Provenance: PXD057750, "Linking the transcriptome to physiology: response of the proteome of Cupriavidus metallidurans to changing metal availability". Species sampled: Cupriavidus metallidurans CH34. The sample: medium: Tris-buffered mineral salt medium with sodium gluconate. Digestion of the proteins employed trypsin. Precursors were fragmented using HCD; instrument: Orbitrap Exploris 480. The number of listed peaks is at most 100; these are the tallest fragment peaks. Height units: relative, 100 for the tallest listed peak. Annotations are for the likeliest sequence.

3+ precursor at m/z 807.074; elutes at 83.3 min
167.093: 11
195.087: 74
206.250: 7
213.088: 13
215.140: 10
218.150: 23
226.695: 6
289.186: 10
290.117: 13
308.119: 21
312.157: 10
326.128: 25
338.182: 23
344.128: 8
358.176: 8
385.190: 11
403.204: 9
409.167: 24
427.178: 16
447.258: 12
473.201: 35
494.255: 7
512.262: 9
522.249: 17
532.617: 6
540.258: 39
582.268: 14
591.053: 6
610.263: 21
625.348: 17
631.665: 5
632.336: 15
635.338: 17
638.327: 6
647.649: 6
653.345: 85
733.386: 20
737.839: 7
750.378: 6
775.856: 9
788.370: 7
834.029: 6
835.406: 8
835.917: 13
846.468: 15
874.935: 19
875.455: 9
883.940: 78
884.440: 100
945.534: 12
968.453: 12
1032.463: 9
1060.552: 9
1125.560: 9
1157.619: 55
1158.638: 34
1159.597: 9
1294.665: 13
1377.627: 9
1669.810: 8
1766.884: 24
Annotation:
* 218.150 = y2
* 289.186 = y3
* 447.258 = y5
* 632.336 = y7
* 733.386 = y8
* 846.468 = y9
* 945.534 = y10
* 1060.552 = y11
* 1157.619 = y12
* 1294.665 = y13
* 1669.810 = y16
* 835.406 = y16(2+)
* 1766.884 = y17
* 883.940 = y17(2+)
* 195.087 = b2
* 326.128 = b3
* 427.178 = b4
* 540.258 = b5
* 653.345 = b6
* 1125.560 = b10
* 737.839 = b13(2+)
* 874.935 = y17-H2O(2+)
* 308.119 = b3-H2O
* 409.167 = b4-H2O
* 522.249 = b5-H2O
* 635.338 = b6-H2O
* 167.093 = a2
* 512.262 = a5
* 625.348 = a6
* 213.088 = internal PD
* 215.140 = internal TL
* 290.117 = internal GMT
* 312.157 = internal PDV
* 358.176 = internal PPY
* 473.201 = internal PPYD
* 610.263 = internal PPYDH
* 884.440 = y17(2+) iso1
Hits:
1) HGMTLIPPYDHPDVLTGQGTAAK: 99%
Chemical formula: C107H167N29O33S
Calculated mass: 2418.2002 Da
Explained intensity: 79%
Bond coverage: 16 of 22
Protein's organism: Cupriavidus metallidurans
Measured neutral mass: 2418.200 Da
Residues whose order the peaks leave open: H1-G2, P8-D10, G17-Q18, G19-T20, A22-K23